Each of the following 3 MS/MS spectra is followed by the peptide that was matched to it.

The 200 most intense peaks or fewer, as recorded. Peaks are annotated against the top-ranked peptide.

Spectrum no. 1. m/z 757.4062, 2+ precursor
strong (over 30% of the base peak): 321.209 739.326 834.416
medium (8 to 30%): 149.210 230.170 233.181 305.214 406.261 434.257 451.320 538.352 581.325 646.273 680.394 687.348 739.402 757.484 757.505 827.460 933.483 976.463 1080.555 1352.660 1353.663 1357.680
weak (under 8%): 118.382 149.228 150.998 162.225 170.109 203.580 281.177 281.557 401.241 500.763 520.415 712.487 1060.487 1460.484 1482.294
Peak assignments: 834.416 is y4, 581.325 is b2, 680.394 is b3, 434.257 is b1, 687.348 is y3, 827.460 is b4, 305.214 is cleaved tag, 451.320 is y1, 406.261 is a1, 538.352 is y2, 933.483 is y5, 976.463 is b5, 1080.555 is y6
Rank 1: [+304.2071]-EFVFC[+45.9877]SK[+304.2071] (90%)
Source protein: Large ribosomal subunit protein bL35m (Mrpl35, Q9CQL6)

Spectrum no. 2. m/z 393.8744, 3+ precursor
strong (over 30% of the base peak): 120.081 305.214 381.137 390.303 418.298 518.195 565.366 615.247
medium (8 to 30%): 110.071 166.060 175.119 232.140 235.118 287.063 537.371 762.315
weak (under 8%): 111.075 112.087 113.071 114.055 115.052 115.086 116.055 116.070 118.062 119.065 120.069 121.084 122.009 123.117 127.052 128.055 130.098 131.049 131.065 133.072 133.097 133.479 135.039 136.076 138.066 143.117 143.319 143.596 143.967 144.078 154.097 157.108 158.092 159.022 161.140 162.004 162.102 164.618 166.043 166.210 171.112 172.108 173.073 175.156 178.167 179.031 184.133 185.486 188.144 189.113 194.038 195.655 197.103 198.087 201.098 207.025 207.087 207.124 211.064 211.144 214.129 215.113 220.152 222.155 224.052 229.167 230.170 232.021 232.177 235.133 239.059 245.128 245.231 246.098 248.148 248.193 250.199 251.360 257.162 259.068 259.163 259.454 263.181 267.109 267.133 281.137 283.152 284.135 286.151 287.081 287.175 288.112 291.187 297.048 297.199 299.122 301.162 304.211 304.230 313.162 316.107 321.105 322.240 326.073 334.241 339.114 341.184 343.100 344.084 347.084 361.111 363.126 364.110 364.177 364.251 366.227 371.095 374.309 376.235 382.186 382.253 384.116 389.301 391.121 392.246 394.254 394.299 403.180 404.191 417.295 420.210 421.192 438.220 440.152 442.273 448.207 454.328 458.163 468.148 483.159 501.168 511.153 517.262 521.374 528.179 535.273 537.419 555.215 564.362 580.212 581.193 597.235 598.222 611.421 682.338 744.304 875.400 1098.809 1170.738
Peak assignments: 418.298 is b1, 120.081 is imm. F, 518.195 is y4, 381.137 is y3, 615.247 is y5, 565.366 is b2, 390.303 is a1, 305.214 is cleaved tag, 235.118 is PH internal, 110.071 is imm. H, 175.119 is y1, 287.063 is HC[+45.9877] internal, 537.371 is a2, 232.140 is y2, 762.315 is y6, 158.092 is y1-NH3, 207.124 is PH-CO internal, 501.168 is y4-NH3, 364.110 is y3-NH3, 121.084 is imm. F isotope, 598.222 is y5-NH3, 215.113 is y2-NH3, 259.068 is HC[+45.9877]-CO internal, 384.116 is PHC[+45.9877] internal, 112.087 is imm. R-NH3, 344.084 is HC[+45.9877]G internal, 382.186 is FPH internal, 207.025 is C[+45.9877]G internal, 157.108 is y1-H2O, 111.075 is imm. H isotope, 245.128 is FP internal, 363.126 is y3-H2O, 214.129 is y2-H2O, 179.031 is C[+45.9877]G-CO internal
Rank 1: [+304.2071]-LFPHC[+45.9877]GR (90%)
Source protein: V-type proton ATPase subunit d 1 (Atp6v0d1, P51863)

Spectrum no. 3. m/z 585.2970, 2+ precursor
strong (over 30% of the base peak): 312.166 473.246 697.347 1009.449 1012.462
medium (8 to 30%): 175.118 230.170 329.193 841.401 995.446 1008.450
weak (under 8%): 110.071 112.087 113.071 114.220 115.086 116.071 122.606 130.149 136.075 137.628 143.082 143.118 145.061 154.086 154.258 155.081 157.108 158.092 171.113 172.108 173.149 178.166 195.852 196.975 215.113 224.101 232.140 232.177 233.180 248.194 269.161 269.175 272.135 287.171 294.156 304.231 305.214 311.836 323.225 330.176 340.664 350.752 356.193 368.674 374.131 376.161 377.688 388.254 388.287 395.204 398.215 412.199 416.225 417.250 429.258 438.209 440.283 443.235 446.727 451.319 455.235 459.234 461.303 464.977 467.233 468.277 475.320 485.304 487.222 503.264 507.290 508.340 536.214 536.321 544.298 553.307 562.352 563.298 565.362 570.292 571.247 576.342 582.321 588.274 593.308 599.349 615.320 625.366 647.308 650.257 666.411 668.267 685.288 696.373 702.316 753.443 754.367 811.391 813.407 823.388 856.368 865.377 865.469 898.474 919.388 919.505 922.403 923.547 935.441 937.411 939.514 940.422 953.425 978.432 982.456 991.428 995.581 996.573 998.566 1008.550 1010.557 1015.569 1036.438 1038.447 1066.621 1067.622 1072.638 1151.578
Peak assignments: 473.246 is y5, 312.166 is y3-NH3, 697.347 is b3, 841.401 is b5, 175.118 is y1, 329.193 is y3, 468.277 is b1, 702.316 is y7, 813.407 is a5, 305.214 is cleaved tag, 754.367 is b4, 455.235 is y5-H2O, 582.321 is b2, 823.388 is b5-H2O, 685.288 is y7-NH3, 588.274 is y6, 158.092 is y1-NH3, 440.283 is a1, 112.087 is imm. R-NH3, 215.113 is y2-NH3, 155.081 is PG internal, 571.247 is y6-NH3, 416.225 is y4, 157.108 is y1-H2O, 232.140 is y2, 136.075 is imm. Y, 398.215 is y4-H2O, 374.131 is NDGS internal, 145.061 is GS internal
Rank 1: [TMTpro]-YNDGSPGR (99%)
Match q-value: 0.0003; Source protein: Choline transporter-like protein 1 (Slc44a1, Q6X893); Order taken from the database: none

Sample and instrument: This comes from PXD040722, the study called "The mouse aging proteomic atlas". The sample was taken from Mus musculus. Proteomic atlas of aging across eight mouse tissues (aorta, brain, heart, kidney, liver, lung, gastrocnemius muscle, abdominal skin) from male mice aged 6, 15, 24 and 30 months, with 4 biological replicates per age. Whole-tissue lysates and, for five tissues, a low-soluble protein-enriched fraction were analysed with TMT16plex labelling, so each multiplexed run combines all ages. Digestion protease: trypsin. The instrument in this experiment was Orbitrap Fusion Lumos.